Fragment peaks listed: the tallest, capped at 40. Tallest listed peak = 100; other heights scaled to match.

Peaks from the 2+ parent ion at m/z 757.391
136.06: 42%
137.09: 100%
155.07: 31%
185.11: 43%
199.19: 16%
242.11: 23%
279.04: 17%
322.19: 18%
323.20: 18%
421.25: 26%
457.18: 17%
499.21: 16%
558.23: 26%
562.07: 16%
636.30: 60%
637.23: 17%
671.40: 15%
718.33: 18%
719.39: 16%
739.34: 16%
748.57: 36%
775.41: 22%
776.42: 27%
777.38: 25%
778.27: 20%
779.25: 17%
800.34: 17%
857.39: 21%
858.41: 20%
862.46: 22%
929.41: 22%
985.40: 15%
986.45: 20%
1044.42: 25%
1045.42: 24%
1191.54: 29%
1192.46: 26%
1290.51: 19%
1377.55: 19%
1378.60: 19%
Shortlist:
1. K(+8.01)SVFDEELTNTSK(+8.01) (confidence 99%)
Chemical formula: C52[13C]12H104N12[15N]4O25
Theoretical neutral mass: 1512.7643 Da
Share of listed intensity explained: 44%
Protein's organism: Homo sapiens
Precursor neutral mass: 1512.767 Da
Order not shown by the fragments: N10-T11
Annotated peaks:
136.06: 42% = ?
137.09: 100% = y1-H2O
155.07: 31% = y1
185.11: 43% = ?
199.19: 16% = ?
242.11: 23% = y2
279.04: 17% = ?
322.19: 18% = ?
323.20: 18% = b3
421.25: 26% = ?
457.18: 17% = y4
499.21: 16% = ?
558.23: 26% = y5
562.07: 16% = ?
636.30: 60% = ?
637.23: 17% = ?
671.40: 15% = y6
718.33: 18% = ?
719.39: 16% = ?
739.34: 16% = ?
748.57: 36% = precursor-H2O 2+
775.41: 22% = ?
776.42: 27% = ?
777.38: 25% = ?
778.27: 20% = ?
779.25: 17% = ?
800.34: 17% = y7
857.39: 21% = ?
858.41: 20% = ?
862.46: 22% = ?
929.41: 22% = y8
985.40: 15% = ?
986.45: 20% = ?
1044.42: 25% = y9
1045.42: 24% = ?
1191.54: 29% = y10
1192.46: 26% = y10 iso1
1290.51: 19% = y11
1377.55: 19% = y12
1378.60: 19% = y12 iso1

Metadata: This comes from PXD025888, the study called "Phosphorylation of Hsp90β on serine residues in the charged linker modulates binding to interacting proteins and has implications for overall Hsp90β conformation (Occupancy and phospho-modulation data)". The biological source of the sample is Homo sapiens. The experiment used Orbitrap Fusion as its mass spectrometer. Fragment masses are of low resolution, good to about 0.5 m/z.